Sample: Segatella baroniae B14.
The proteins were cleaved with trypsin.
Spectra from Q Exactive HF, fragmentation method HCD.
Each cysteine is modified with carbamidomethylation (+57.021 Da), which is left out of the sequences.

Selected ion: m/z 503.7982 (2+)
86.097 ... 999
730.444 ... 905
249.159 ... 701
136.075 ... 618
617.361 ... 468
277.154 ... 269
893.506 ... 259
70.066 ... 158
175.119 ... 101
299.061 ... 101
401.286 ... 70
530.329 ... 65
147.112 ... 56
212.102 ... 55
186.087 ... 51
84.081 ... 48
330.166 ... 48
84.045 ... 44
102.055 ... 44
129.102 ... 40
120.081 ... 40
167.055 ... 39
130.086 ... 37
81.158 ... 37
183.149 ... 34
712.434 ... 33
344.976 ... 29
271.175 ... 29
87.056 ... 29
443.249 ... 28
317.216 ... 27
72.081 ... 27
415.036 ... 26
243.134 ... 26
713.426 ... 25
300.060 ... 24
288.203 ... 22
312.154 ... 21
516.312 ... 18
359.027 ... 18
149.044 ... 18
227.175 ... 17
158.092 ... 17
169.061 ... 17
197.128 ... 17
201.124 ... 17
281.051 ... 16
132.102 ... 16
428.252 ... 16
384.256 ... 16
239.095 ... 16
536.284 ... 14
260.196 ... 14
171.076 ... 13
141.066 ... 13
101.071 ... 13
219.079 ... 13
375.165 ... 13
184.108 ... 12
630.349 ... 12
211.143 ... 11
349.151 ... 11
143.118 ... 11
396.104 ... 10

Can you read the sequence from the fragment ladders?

At charge 2+, a precursor m/z of 503.7982 gives a neutral mass of 1005.582 Da.

y ladder (C-terminus first), start = water + proton (19.018):
y1 175.119: +156.101 = R
y2 288.203: +113.084 = L/I
y3 401.286: +113.083 = L/I
y4 530.329: +129.043 = E
y5 617.361: +87.032 = S
y6 730.444: +113.083 = L/I
y7 893.506: +163.062 = Y
Last y -> MH+ (whole peptide): 113.08 = L/I

We match the spectrum to IYLSELLR, calculated mass 1005.586 Da. The mass differences alone cannot distinguish L from I.

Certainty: 0.99
Fragment ions:
- Imm-L/I, 86.097
- y6, 730.444
- a2, 249.159
- Imm-Y, 136.075
- y5, 617.361
- b2, 277.154
- y7, 893.506
- y1, 175.119
- y3, 401.286
- y4, 530.329
- internal LSE, 330.166
- Imm-E-H2O, 84.045
- Imm-E, 102.055
- y6-H2O, 712.434
- y2-NH3, 271.175
- internal LSEL, 443.249
- internal EL, 243.134
- y2, 288.203
- internal LSE-H2O, 312.154
- internal LL, 227.175
- y1-NH3, 158.092
- internal LS, 201.124
- y3-NH3, 384.256